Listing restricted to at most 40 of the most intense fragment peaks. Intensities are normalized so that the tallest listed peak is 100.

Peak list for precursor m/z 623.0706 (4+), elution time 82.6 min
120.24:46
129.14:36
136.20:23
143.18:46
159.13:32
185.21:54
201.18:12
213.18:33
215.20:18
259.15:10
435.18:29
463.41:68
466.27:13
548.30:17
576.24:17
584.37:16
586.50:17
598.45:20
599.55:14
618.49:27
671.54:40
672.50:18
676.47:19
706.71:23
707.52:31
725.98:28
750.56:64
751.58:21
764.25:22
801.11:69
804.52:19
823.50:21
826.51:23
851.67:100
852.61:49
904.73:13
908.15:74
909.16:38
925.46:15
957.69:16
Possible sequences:
  (pyro)-QFGFIVLTTSAGIMDHEEARRK (0.99)
Modifications: cyclisation to pyroglutamate on the N-terminus
Mass error: +0.0 ppm
Matched intensity: 53%
From protein: Small ribosomal subunit protein uS8 (Rps15a, P62245)
Residues: 98-119
Species: Mus musculus
Observed mass: 2488.253 Da
Interpreted peaks: y7 = 925.46 | y9²⁺ = 586.50 | y11²⁺ = 671.54 | y12²⁺ = 706.71 | y13²⁺ = 750.56 | y14²⁺ = 801.11 | y16²⁺ = 908.15 | y17²⁺ = 957.69 | y18³⁺ = 676.47 | b2 = 259.15 | b5 = 576.24 | y1-H2O = 129.14 | a4 = 435.18 | a5 = 548.30 | y7²⁺ or b4 = 463.41 | y15²⁺ or b16²⁺ = 851.67 | Imm-F = 120.24

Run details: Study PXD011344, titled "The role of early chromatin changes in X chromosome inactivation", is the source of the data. The sample was sourced from Mus musculus. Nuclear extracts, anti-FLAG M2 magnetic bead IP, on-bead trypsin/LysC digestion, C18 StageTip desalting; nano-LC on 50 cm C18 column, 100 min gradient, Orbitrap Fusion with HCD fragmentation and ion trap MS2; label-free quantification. Conditions of this sample: strain: TX1072 female embryonic stem cell line or derived clone; material: embryonic stem cell nuclear extract; extract: anti-FLAG immunoprecipitation, on-bead digest. The digesting enzyme was trypsin. How were the spectra acquired? On Orbitrap Fusion, using HCD. MS2 resolution: low (0.5 m/z tolerance).